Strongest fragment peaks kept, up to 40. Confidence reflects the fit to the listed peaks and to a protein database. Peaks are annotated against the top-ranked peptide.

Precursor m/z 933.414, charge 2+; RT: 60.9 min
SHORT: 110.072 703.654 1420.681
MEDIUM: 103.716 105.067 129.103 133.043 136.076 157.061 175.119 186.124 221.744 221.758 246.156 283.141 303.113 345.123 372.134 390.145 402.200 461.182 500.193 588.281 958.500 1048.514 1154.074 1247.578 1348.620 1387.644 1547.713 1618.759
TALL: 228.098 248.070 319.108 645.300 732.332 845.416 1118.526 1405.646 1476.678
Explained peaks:
m/z 129.103: y1-H2O
m/z 133.043: immonium C(cam)
m/z 248.070: b2
m/z 303.113: int C[Carbamidomethyl]AA
m/z 319.108: b3
m/z 372.134: b4-H2O
m/z 390.145: b4
m/z 402.200: y4
m/z 461.182: b5
m/z 500.193: b6-H2O
m/z 588.281: y5
m/z 645.300: y6
m/z 732.332: y7
m/z 845.416: y8
m/z 958.500: y9
m/z 1118.526: y10
m/z 1247.578: y11
m/z 1348.620: y12
m/z 1387.644: y13-H2O
m/z 1405.646: y13
m/z 1476.678: y14
m/z 1547.713: y15
m/z 1618.759: y16
Possible sequences:
* SC[Carbamidomethyl]AAAGTEC[Carbamidomethyl]LISGWGN[Ammonia-loss]TK [70%]
* something else [30%]
Neutral mass: 1864.813 Da

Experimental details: The analysed material came from Homo sapiens. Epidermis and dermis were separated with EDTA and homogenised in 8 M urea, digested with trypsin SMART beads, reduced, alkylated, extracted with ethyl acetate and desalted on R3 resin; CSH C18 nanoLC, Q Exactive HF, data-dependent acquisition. Sample details: material: skin epidermis. The protease here was trypsin. MS2 fragmentation method: HCD.